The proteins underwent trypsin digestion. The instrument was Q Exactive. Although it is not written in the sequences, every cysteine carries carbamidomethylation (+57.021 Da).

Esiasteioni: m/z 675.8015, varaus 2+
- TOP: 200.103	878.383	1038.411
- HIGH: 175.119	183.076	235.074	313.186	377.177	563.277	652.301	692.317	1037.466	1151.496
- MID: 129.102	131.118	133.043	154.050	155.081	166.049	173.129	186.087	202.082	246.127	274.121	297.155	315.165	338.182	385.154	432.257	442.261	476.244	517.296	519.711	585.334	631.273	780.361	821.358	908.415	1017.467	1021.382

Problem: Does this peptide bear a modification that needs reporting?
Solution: No, none to report.

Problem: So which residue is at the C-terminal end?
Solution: Arginine [R].

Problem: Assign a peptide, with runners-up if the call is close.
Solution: AQLCGEESVSDR 99%

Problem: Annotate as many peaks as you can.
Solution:
ion	m/z
imm. C(cam)	133.043
y(1)	175.119
b(2)-NH3	183.076
b(2)	200.103
int. LC-CO	246.127
int. LC	274.121
b(3)	313.186
y(3)	377.177
y(4)	476.244
y(9)++	519.711
y(5)	563.277
y(11)-H2O++	631.273
y(6)	692.317
y(7)	821.358
y(8)	878.383
y(9)-NH3	1021.382
y(9)	1038.411
y(10)	1151.496

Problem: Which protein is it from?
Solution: Valine--tRNA ligase (VARS1, A0A671YKS2), residues 981 to 992.

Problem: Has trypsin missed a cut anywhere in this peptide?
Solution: No.